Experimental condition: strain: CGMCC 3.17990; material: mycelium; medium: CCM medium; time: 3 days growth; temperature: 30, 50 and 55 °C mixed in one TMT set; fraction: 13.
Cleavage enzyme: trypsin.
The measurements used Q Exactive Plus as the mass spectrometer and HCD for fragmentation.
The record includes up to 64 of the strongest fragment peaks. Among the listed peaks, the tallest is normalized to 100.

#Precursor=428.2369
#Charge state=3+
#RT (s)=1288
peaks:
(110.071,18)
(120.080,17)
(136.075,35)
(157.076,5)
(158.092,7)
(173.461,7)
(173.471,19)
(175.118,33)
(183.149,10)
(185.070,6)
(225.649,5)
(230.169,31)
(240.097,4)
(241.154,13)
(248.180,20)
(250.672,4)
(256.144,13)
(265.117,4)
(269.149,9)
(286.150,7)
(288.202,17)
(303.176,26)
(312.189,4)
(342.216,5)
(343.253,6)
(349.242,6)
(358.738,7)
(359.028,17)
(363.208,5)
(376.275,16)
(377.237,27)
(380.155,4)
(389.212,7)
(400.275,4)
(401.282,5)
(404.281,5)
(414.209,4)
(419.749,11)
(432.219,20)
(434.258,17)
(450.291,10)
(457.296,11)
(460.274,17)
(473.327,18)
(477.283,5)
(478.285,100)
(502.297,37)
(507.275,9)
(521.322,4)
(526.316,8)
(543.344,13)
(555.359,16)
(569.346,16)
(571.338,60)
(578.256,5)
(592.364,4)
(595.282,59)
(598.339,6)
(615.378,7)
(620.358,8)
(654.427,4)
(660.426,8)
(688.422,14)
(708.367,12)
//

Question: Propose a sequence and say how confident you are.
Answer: (+229.16)-FTPLYEQR - 0.99

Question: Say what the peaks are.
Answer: y1+ at 175.118 | y2+ at 303.176 | y3+ at 432.219 | y4+ at 595.282 | y5+ at 708.367 | b1+ at 377.237 | b2+ at 478.285 | b4+ at 688.422 | y1-NH3+ at 158.092 | y2-NH3+ at 286.150 | y3-H2O+ at 414.209 | y4-NH3+ at 578.256 | b2-H2O+ at 460.274 | a1+ at 349.242 | a2+ at 450.291 | a4+ at 660.426 | int. TPL at 312.189 | immonium F at 120.080 | immonium Y at 136.075 | cleaved tag at 230.169

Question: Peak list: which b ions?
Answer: b1, b2 and b4.

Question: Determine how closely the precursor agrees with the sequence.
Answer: Compared with the calculated m/z (428.2380), the error amounts to -2.5 ppm.

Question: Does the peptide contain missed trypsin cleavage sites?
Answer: No.